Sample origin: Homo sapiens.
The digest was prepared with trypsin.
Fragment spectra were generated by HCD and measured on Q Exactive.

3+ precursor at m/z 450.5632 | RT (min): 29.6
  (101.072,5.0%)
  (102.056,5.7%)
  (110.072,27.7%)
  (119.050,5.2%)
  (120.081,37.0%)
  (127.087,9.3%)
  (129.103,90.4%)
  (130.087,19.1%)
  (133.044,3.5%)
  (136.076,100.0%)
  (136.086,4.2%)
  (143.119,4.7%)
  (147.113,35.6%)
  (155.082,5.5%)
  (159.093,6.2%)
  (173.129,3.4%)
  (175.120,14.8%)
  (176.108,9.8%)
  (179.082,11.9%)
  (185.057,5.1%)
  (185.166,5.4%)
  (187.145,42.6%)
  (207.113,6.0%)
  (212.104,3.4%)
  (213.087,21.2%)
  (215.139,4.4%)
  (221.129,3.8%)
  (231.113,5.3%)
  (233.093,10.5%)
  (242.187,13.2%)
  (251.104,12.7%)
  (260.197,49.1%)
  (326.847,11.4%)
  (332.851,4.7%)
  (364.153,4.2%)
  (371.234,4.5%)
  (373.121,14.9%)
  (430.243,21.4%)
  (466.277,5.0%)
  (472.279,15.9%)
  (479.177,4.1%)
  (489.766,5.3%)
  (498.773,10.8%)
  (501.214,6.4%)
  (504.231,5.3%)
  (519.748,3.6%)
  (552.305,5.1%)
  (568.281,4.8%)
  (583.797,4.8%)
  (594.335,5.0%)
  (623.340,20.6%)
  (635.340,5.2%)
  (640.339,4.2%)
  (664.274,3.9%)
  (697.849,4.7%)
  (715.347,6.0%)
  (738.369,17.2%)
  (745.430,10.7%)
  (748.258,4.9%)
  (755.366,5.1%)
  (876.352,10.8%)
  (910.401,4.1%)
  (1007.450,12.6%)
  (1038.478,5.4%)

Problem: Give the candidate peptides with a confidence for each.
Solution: TLKPC[Carbamidomethyl]DYPDIK
Estimated probability: 99%
Could also be: n/a

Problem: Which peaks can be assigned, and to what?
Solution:
  129.103 y(1)-H2O
  130.087 y(1)-NH3
  133.044 Imm-C(cam)
  136.076 Imm-Y
  147.113 y(1)
  187.145 a(2)
  215.139 b(2)
  242.187 y(2)-H2O
  260.197 y(2)
  373.121 int. PC[Carbamidomethyl]D
  472.279 y(4)
  501.214 int. KPC[Carbamidomethyl]D
  504.231 y(8)++
  568.281 y(9)++
  635.340 y(5)
  715.347 b(6)
  748.258 int. PC[Carbamidomethyl]DYPD
  910.401 y(7)
  1007.450 y(8)